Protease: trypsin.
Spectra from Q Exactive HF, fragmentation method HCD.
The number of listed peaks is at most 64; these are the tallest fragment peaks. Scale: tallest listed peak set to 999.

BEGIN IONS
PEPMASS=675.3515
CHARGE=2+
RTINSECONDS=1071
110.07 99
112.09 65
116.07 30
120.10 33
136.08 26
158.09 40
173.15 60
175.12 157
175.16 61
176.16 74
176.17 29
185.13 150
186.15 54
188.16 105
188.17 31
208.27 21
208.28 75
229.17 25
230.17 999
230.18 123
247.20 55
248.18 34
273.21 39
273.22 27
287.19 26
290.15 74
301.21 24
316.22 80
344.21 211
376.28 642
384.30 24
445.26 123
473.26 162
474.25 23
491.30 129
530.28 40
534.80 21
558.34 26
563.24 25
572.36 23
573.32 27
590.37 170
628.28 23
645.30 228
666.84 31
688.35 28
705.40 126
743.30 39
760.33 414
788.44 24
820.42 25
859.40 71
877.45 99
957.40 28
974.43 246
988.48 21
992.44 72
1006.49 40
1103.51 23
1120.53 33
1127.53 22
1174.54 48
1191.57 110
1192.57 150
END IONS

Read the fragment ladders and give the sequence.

Precursor record: m/z 675.3515 | charge 2+ | neutral mass 1348.688 Da.

y ions in order from the C-terminus, measured from water plus a proton (19.018):
y1 376.28: +357.26 = K(+229.16)
y2 491.30: +115.02 = D
y3 590.37: +99.07 = V
y4 705.40: +115.03 = D
y5 820.42: +115.02 = D
y6 877.45: +57.03 = G
y7 1006.49: +129.04 = E
Last y ion to whole peptide (MH+): 343.21 = N with the terminal +229.16

b series, reading in from the N-terminus, initial value a proton (1.007):
b1 344.21: +343.20 = N with the terminal +229.16
b2 473.26: +129.05 = E
b3 530.28: +57.02 = G
b4 645.30: +115.02 = D
b5 760.33: +115.03 = D
b6 859.40: +99.07 = V
b7 974.43: +115.03 = D
Between the last b ion and the whole peptide (MH+ - H2O): 357.26 = K(+229.16)

Match: [TMT6plex]-NEGDDVDK[TMT6plex], calculated mass 1348.688 Da.

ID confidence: 99%
Fragment matches:
- intact tag, 230.17
- a1, 316.22
- b1, 344.21
- y1, 376.28
- a2, 445.26
- b2, 473.26
- y2, 491.30
- b3, 530.28
- y3-H2O, 572.36
- y3, 590.37
- b4-NH3, 628.28
- b4, 645.30
- precursor-NH3^2, 666.84
- y4, 705.40
- b5-NH3, 743.30
- b5, 760.33
- y5, 820.42
- b6, 859.40
- y6, 877.45
- b7-NH3, 957.40
- b7, 974.43
- y7-H2O, 988.48
- y7, 1006.49